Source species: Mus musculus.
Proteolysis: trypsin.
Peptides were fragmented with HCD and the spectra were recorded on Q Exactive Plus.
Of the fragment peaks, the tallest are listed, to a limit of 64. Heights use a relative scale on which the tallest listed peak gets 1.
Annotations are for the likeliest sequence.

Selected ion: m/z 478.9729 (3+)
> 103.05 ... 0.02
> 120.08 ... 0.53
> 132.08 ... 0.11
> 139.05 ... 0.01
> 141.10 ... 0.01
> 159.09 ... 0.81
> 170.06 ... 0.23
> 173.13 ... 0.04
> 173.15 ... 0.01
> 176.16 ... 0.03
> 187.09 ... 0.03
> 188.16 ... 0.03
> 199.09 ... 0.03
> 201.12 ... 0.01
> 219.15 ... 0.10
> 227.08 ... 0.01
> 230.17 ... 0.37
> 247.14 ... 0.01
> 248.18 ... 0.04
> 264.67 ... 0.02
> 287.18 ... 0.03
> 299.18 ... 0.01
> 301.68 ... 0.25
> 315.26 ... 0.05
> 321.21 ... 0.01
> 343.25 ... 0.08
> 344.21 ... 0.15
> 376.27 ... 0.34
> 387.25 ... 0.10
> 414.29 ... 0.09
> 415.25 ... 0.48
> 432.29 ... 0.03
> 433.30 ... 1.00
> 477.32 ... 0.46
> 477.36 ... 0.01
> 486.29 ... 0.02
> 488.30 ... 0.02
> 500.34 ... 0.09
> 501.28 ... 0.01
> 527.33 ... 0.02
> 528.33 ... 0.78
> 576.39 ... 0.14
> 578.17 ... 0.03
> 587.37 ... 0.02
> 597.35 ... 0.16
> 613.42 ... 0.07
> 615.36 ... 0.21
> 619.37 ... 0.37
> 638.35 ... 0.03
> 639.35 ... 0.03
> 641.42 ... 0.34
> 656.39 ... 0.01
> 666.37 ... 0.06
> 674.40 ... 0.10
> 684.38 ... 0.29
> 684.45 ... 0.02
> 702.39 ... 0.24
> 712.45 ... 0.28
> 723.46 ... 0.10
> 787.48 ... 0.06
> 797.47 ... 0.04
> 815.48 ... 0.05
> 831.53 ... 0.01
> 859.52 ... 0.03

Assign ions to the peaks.
376.27 y1, 477.32 y2, 576.39 y3, 723.46 y4, 343.25 b1, 414.29 b2, 528.33 b3, 641.42 b4, 712.45 b5, 859.52 b6, 315.26 a1, 500.34 a3, 613.42 a4, 831.53 a6, 120.08 immonium F, 230.17 whole tag

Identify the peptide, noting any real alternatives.
(tmt)-IANLAFVTK(tmt) (confident)

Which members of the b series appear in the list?
b1, b2, b3, b4, b5 and b6.